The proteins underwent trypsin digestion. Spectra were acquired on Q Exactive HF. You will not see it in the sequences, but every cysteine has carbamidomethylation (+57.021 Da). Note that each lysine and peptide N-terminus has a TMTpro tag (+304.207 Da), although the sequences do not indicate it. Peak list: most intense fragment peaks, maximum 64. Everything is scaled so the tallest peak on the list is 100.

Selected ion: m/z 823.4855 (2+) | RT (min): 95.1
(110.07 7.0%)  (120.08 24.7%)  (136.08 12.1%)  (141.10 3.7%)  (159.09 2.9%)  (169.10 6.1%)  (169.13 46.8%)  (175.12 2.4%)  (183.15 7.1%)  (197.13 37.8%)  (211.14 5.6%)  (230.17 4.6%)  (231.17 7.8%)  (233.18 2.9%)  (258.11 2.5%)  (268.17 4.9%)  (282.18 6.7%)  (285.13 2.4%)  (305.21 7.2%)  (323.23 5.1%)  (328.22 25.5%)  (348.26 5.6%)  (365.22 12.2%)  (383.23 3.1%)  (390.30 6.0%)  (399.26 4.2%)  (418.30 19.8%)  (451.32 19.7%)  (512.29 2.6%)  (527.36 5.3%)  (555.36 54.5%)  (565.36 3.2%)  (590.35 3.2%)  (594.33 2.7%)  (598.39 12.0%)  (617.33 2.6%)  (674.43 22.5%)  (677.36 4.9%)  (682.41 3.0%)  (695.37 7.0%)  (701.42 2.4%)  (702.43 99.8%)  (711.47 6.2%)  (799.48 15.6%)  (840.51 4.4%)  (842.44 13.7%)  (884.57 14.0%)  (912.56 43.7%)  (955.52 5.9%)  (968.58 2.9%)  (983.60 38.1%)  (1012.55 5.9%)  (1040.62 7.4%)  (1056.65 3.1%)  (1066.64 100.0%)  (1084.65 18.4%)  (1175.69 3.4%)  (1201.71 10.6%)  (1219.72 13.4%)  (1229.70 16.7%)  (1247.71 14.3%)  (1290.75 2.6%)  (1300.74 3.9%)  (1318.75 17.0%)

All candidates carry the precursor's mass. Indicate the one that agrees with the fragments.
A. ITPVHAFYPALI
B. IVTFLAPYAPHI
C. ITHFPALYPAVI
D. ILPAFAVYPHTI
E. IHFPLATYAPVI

E, peptide IHFPLATYAPVI. The b and y ion matches total 1 for A, 1 for B, 5 for C, 1 for D and 12 for E.

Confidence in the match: confident, 99%
Peaks accounted for: 231.17 y2; 328.22 y3; 399.26 y4; 418.30 b1; 555.36 b2; 702.43 b3; 799.48 b4; 912.56 b5; 983.60 b6; 1084.65 b7; 1247.71 b8; 1318.75 b9; 1066.64 b7-H2O; 1229.70 b8-H2O; 1300.74 b9-H2O; 390.30 a1; 527.36 a2; 674.43 a3; 884.57 a5; 1056.65 a7; 1219.72 a8; 1290.75 a9; 141.10 internal-AP-CO; 169.10 internal-AP; 169.13 internal-PV-CO; 183.15 internal-PL-CO; 197.13 internal-PV; 211.14 internal-PL; 268.17 internal-APV; 282.18 internal-PLA; 285.13 internal-HF; 383.23 internal-PLAT; 617.33 internal-PLATYA; 110.07 immonium H; 120.08 immonium F; 136.08 immonium Y; 305.21 intact tag